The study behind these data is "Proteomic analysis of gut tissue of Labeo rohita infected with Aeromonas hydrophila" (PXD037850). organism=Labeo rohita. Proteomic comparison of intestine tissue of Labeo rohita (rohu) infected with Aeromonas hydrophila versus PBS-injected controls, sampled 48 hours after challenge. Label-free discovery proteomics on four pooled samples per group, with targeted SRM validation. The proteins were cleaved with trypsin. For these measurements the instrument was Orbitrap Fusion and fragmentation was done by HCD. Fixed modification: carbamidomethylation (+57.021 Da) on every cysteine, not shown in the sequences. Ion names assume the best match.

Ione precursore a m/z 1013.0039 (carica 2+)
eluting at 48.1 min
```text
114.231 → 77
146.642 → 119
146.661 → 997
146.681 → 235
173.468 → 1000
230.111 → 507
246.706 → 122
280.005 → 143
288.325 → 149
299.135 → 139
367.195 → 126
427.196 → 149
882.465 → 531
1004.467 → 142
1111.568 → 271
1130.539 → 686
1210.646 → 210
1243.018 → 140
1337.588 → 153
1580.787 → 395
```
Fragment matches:
* 882.465 = y8
* 1111.568 = y10 +TQ
* 1210.646 = y11 +V
* 1580.787 = y14 +PSW
* 230.111 = b2 +TQ
* 299.135 = b3-H2O
* 427.196 = b4-H2O
* 1004.467 = prec-NH3++
Plausible peptides:
#1 TQSQPSWVTQPQTSPQPK - 0.90
PTMs: none; Elemental formula: C88H137N25O30; Error: -1.5 ppm; Bonds covered: 5 of 17; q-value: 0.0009; Species: Labeo rohita